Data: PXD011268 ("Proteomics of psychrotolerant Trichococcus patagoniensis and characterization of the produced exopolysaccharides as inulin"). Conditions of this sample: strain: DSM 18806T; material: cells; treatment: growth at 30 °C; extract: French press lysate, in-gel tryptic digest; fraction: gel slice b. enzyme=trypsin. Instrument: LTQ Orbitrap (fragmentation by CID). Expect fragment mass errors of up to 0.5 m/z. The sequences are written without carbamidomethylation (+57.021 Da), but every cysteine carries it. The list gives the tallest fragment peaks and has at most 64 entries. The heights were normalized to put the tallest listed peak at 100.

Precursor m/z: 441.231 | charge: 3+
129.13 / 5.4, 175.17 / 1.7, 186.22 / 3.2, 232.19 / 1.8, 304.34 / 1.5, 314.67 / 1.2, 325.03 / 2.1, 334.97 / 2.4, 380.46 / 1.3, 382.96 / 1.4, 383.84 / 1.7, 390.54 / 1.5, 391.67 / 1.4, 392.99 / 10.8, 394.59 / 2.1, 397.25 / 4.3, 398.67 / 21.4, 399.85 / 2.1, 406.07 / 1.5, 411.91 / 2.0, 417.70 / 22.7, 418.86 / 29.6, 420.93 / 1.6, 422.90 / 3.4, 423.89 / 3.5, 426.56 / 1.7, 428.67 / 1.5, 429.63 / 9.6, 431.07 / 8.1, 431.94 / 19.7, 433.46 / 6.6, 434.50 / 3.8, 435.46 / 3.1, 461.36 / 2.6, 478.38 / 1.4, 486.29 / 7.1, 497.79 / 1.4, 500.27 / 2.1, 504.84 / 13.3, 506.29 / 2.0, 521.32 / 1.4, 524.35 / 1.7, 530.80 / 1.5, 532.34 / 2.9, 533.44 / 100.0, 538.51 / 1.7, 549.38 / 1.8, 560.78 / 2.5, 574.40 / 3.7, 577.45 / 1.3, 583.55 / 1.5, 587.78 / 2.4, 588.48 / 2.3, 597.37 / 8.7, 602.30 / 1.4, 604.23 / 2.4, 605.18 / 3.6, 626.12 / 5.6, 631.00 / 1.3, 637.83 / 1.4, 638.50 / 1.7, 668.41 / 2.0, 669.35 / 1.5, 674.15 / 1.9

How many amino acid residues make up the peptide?
Its length is 13 residues.

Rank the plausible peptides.
AGKGGDGMVAFRR (firm, 99%)

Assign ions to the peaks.
418.86: y7++; 504.84: y9++ +GD; 533.44: y10++ +G; 597.37: y11++ +K; 398.67: y11+++; 626.12: y12++ +G; 417.70: y12+++; 486.29: b6; 422.90: b10++; 574.40: b12++ +FR; 532.34: y4-NH3